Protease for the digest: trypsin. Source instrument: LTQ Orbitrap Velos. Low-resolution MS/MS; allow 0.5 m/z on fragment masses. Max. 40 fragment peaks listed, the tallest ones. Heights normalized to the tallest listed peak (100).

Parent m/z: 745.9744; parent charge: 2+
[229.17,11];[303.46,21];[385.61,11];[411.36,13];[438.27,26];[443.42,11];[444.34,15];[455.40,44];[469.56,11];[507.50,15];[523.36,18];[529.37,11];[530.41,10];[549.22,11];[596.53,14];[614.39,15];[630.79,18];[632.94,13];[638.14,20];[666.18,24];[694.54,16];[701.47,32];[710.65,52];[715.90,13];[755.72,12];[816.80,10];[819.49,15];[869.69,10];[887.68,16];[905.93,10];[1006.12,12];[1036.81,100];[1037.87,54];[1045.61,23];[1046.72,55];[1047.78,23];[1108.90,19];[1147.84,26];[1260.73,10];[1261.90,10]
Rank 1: AAQLAPALLLLLQR - fairly confident
Modified residues: none | Calculated mass: 1489.9344 Da | Precursor mass error: -0.1 ppm | Matched intensity: 38% | Cleavages seen: 5 of 13 | Order taken from the database: A2-A5, P6-L8, Q13-R14
Fragment annotation: 303.46 = y2; 438.27 = b5-17; 455.40 = b5; 529.37 = y4; 710.65 = y13^2+; 755.72 = y6; 1036.81 = y9; 1037.87 = y9 iso1